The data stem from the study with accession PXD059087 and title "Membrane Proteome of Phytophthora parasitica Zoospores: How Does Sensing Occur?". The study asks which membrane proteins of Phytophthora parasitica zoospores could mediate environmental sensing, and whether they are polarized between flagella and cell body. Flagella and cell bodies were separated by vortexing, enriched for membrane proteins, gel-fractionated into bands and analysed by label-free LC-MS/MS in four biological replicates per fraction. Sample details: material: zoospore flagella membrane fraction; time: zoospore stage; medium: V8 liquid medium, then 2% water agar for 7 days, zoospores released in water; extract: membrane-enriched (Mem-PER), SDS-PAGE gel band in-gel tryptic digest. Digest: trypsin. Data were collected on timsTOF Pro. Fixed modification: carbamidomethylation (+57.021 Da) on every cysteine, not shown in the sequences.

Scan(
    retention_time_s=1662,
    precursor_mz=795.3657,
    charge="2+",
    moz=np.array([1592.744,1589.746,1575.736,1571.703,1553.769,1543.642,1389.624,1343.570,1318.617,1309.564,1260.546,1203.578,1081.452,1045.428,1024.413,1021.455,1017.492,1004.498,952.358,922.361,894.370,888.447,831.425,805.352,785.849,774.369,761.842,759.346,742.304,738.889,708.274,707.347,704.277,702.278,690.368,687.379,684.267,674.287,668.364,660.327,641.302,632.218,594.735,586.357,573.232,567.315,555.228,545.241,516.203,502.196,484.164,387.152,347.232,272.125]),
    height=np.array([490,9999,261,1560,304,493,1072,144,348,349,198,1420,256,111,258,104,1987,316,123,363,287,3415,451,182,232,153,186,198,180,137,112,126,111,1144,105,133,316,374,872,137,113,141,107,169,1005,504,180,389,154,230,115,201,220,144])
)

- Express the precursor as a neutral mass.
  The expression (m/z − 1.00728) × 2 evaluates to 1588.717 Da.

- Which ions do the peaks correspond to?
    347.23 y3 +VTK
  567.32 y5 +GY
  668.36 y6 +T
  831.43 y7 +Y
  888.45 y8 +G
  1017.49 y9 +E
  1203.58 y10 +W
  1389.62 y12 +AN(+0.98)
  272.13 b3 +AEA
  387.15 b4 +N(+0.98)
  573.23 b5 +W
  702.28 b6 +E
  922.36 b8 +GY
  555.23 b5-H2O
  684.27 b6-H2O
  545.24 a5
  894.37 a8
  502.20 internal EAN(+0.98)W

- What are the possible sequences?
  - AEAN(+0.98)WEGYTGYVTK - 0.99